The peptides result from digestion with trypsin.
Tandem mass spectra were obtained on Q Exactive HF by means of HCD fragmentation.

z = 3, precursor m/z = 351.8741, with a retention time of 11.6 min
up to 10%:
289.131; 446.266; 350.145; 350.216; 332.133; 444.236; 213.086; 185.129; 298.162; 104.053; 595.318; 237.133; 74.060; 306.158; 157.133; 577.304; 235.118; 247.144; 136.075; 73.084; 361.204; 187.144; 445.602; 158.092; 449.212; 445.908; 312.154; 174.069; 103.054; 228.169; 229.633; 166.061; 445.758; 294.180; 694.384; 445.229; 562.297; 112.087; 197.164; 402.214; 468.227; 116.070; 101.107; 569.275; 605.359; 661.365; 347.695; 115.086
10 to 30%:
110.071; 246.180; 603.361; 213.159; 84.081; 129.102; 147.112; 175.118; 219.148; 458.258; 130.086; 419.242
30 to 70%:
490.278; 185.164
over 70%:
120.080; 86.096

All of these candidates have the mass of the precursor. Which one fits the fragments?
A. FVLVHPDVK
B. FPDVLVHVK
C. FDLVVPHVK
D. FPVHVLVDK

(A)
Matched b and y ion counts: 11 for A, 3 for B, 3 for C and 3 for D.

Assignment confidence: near certain, 99%
Ion assignments:
74.060	y1²⁺
84.081	K-NH3 immonium
86.096	L/I immonium
101.107	K immonium
110.071	H immonium
120.080	F immonium
129.102	y1-H2O
130.086	y1-NH3
147.112	y1
185.164	int. VL-CO
213.086	int. PD
213.159	int. VL
219.148	a2
228.169	y2-H2O
229.633	y4²⁺
235.118	int. HP
237.133	int. VH
246.180	y2
247.144	b2
298.162	y5²⁺
312.154	int. PDV
347.695	y6²⁺
350.145	int. HPD
350.216	int. LVH
361.204	y3
449.212	int. VHPD
458.258	y4
577.304	y5-H2O
595.318	y5
694.384	y6